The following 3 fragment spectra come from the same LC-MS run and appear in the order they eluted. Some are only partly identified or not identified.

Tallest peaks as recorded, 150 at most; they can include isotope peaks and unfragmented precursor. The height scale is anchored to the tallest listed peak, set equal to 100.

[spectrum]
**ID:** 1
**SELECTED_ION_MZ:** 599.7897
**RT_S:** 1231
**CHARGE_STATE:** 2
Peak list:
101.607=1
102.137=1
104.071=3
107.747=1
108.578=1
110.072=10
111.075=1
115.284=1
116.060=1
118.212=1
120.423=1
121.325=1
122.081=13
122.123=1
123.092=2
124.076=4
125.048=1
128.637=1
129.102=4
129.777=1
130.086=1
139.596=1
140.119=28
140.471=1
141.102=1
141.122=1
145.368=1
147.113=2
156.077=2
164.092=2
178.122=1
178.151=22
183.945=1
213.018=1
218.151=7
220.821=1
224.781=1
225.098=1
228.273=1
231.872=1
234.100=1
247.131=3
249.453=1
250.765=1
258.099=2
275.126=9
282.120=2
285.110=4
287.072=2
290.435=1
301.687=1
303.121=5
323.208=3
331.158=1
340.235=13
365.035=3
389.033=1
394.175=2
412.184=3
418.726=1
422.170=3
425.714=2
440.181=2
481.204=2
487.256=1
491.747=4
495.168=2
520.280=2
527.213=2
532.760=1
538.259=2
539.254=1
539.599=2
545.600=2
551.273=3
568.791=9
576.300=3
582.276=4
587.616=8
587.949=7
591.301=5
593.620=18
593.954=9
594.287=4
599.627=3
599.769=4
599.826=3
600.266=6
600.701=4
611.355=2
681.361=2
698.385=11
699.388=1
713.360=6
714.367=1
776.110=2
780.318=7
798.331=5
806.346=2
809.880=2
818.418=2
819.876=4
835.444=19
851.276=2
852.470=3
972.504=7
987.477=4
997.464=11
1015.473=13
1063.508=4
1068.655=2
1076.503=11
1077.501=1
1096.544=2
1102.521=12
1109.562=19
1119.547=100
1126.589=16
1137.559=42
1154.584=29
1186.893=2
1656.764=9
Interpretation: not identified

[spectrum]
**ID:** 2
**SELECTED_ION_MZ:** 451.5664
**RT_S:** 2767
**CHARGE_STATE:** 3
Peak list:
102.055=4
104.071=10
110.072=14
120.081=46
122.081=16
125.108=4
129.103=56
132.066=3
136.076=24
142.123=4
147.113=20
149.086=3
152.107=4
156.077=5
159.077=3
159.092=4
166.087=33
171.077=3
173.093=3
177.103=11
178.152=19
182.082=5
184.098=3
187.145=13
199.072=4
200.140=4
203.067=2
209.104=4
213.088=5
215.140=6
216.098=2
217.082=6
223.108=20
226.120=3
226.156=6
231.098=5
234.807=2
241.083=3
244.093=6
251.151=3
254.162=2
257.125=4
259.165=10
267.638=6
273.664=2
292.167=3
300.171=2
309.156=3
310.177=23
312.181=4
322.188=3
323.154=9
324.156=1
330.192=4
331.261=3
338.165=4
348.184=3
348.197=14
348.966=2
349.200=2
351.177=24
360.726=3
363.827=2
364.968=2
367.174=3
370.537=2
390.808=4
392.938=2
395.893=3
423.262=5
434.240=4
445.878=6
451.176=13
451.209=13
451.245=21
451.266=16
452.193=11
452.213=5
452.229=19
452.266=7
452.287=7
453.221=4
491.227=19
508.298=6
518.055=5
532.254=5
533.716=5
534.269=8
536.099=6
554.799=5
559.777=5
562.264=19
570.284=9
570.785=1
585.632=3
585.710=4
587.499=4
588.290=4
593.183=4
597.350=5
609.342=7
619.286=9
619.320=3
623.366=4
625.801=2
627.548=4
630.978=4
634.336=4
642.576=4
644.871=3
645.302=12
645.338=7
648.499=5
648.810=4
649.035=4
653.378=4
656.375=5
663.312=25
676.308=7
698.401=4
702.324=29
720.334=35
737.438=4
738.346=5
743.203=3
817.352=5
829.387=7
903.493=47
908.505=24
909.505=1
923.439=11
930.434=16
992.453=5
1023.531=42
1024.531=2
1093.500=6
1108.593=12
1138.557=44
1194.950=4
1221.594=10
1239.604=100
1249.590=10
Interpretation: LTDDGNKWLYK 0.99
Mods: none | Chemical formula: C62H93N15O19 | Explained intensity: 30% | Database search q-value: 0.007 | Residues whose order the peaks leave open: G5-N6
What each peak is: y(1)-H2O at 129.103 | imm. Y at 136.076 | y(1) at 147.113 | imm. W at 159.092 | a(2) at 187.145 | b(2) at 215.140 | y(2)-H2O at 292.167 | y(2) at 310.177 | y(3) at 423.262 | y(4) at 609.342 | y(5) at 737.438 | y(7) at 908.505 | y(7) M+1 at 909.505 | b(8) at 930.434 | y(8) at 1023.531 | y(8) M+1 at 1024.531 | y(9) at 1138.557 | y(10)-H2O at 1221.594 | y(10) at 1239.604

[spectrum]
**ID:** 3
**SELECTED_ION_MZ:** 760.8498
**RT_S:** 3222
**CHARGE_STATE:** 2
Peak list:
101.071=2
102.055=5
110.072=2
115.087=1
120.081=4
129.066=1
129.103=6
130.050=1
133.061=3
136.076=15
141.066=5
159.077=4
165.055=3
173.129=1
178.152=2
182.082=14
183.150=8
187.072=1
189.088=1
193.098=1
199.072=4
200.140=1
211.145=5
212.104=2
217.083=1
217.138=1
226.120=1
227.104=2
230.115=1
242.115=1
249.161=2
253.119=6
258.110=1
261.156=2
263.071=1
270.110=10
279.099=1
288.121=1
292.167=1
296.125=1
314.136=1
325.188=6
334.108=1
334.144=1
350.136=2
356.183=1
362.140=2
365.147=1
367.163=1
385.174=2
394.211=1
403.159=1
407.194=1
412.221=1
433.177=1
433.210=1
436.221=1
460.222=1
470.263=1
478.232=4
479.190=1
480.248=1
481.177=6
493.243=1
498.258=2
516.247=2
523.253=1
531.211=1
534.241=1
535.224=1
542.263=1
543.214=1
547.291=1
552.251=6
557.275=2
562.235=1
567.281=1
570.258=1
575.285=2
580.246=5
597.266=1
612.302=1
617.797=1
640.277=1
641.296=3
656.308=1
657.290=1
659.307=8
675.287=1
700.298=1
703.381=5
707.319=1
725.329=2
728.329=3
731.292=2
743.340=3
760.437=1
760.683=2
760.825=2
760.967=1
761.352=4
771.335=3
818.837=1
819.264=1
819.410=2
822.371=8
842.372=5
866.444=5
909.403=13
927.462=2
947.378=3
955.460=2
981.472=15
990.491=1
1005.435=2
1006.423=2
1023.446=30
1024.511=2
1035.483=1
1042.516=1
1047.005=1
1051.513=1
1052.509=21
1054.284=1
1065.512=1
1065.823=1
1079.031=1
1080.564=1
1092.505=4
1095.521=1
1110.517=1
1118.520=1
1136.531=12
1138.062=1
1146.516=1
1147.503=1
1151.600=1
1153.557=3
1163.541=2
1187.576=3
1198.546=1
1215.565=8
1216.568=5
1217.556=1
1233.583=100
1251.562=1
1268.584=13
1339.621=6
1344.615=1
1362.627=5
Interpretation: ASEPLNSYKYDAY 0.99
Mods: none | Chemical formula: C69H97N15O24 | Explained intensity: 65% | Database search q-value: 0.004 | Residues whose order the peaks leave open: none
What each peak is: imm. E at 102.055 | imm. Y at 136.076 | b(2)-H2O at 141.066 | b(2) at 159.077 | y(1) at 182.082 | PL-CO internal at 183.150 | DA internal at 187.072 | SE-CO internal at 189.088 | SE-H2O internal at 199.072 | PL internal at 211.145 | SE internal at 217.083 | EP internal at 227.104 | y(2) at 253.119 | b(3)-H2O at 270.110 | YD internal at 279.099 | b(3) at 288.121 | YK internal at 292.167 | SEP-H2O internal at 296.125 | SEP internal at 314.136 | PLN internal at 325.188 | y(3)-H2O at 350.136 | NSY internal at 365.147 | b(4)-H2O at 367.163 | b(4) at 385.174 | KYD internal at 407.194 | PLNS internal at 412.221 | a(5) at 470.263 | LNSY internal at 478.232 | b(5)-H2O at 480.248 | NSYK internal at 493.243 | b(5) at 498.258 | y(4) at 531.211 | SYKY internal at 542.263 | YKYD internal at 570.258 | PLNSY internal at 575.285 | b(6) at 612.302 | y(5)-H2O at 641.296 | y(5) at 659.307 | PLNSYK internal at 703.381 | y(12)^2+ at 725.329 | y(6) at 822.371 | y(7) at 909.403 | b(9) at 990.491 | y(8)-H2O at 1005.435 | y(8)-NH3 at 1006.423 | y(8) at 1023.446 | y(9)-H2O at 1118.520 | y(9) at 1136.531 | b(10) at 1153.557 | y(10)-H2O at 1215.565 | y(10)-H2O M+1 at 1216.568 | y(10) at 1233.583 | b(11)-NH3 at 1251.562 | b(11) at 1268.584 | b(12) at 1339.621 | y(11)-H2O at 1344.615 | y(11) at 1362.627

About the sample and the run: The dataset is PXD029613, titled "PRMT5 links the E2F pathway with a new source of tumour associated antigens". Sample from Homo sapiens. HLA class I complexes immunoprecipitated with W6/32 antibody, eluted with acetic acid, peptides separated on ProSwift RP-1S into two pooled fractions (even/odd), label-free, Orbitrap Fusion Lumos. Conditions of this sample: strain: HCT116; material: colon cancer cells. Digestion enzyme: none used. Run on Orbitrap Fusion Lumos.